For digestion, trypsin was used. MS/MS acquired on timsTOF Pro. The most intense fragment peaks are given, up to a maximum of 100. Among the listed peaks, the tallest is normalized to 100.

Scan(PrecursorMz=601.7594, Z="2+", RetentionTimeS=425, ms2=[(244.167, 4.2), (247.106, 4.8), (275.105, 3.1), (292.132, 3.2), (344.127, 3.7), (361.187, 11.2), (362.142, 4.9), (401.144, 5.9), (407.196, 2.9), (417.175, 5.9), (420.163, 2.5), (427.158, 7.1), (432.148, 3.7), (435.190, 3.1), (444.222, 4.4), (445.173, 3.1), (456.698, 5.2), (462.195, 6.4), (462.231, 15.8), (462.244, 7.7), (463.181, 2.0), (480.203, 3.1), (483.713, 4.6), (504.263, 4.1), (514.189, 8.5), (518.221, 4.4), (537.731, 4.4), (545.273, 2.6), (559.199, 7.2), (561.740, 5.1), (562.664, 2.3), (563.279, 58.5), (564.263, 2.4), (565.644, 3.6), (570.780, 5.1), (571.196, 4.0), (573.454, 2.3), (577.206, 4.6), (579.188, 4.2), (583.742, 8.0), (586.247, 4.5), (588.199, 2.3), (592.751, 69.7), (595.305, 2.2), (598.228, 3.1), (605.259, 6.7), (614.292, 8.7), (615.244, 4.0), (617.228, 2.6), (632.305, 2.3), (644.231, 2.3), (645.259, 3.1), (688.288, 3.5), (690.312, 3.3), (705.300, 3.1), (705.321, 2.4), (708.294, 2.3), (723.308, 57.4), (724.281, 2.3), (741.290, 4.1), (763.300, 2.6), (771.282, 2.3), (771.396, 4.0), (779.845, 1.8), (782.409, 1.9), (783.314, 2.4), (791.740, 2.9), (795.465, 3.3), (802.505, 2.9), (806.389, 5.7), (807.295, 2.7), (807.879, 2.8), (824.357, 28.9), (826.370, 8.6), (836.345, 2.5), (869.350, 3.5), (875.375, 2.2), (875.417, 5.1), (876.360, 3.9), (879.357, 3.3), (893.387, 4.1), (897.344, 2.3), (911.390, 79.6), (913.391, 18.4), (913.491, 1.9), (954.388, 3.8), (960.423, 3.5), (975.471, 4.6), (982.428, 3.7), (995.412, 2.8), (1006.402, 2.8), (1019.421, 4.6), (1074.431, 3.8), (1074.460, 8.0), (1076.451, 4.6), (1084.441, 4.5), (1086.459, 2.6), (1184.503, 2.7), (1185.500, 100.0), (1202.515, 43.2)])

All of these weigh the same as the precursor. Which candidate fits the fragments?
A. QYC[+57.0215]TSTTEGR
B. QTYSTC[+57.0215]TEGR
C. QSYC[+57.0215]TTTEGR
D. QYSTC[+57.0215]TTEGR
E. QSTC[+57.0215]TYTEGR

(D)
Series b and y, matched ions: 8 for A, 7 for B, 7 for C, 11 for D and 5 for E.

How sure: confident, 99%
Fragment annotation: b2-NH3 275.11 | b2 292.13 | y3 361.19 | y4-H2O 444.22 | b4-H2O 462.20 | y4 462.23 | b4-NH3 463.18 | b4 480.20 | y9++ 537.73 | y5-H2O 545.27 | y5 563.28 | parent-H2O++ 592.75 | y6-H2O 705.30 | y6 723.31 | b6 741.29 | y7 824.36 | y8-H2O 893.39 | y8 911.39 | y9 1074.46 | parent 1202.52